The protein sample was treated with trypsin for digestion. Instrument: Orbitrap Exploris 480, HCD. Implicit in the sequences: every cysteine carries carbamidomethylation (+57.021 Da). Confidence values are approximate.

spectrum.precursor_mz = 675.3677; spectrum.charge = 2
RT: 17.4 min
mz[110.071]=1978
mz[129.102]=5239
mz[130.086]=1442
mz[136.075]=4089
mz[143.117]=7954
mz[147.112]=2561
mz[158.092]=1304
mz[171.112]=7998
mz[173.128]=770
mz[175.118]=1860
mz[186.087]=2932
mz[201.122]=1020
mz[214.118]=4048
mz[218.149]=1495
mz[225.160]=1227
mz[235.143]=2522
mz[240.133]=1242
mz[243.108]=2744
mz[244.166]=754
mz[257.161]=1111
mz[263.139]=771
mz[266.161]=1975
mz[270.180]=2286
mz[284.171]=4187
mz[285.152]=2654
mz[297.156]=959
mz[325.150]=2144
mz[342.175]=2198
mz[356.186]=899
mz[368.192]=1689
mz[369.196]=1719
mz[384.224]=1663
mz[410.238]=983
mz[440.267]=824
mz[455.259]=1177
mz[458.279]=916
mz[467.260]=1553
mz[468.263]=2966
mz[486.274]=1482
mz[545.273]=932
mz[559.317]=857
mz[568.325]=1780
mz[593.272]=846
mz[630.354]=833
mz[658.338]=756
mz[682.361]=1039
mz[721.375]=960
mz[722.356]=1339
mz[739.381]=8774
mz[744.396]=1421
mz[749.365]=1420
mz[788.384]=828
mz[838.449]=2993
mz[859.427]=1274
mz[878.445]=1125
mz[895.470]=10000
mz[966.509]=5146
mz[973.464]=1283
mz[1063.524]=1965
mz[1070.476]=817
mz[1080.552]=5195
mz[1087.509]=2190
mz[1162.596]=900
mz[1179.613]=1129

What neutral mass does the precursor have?
The neutral mass is 1348.721 Da, from (m/z − 1.00728) × 2.

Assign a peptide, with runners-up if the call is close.
GIVNAGVGNGNIHK (prob. 99%)

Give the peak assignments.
{"147.112": "y1", "284.171": "y2", "682.361": "y6", "739.381": "y7", "838.449": "y8", "895.470": "y9", "966.509": "y10", "1080.552": "y11", "1179.613": "y12", "171.112": "b2", "270.180": "b3", "384.224": "b4", "455.259": "b5", "129.102": "y1-H2O", "130.086": "y1-NH3", "266.161": "y2-H2O", "722.356": "y7-NH3", "878.445": "y9-NH3", "1063.524": "y11-NH3", "1162.596": "y12-NH3", "143.117": "a2", "158.092": "int NA-CO", "186.087": "int NA", "214.118": "int VN", "243.108": "int NAG", "285.152": "int VNA", "342.175": "int VNAG", "110.071": "immonium H"}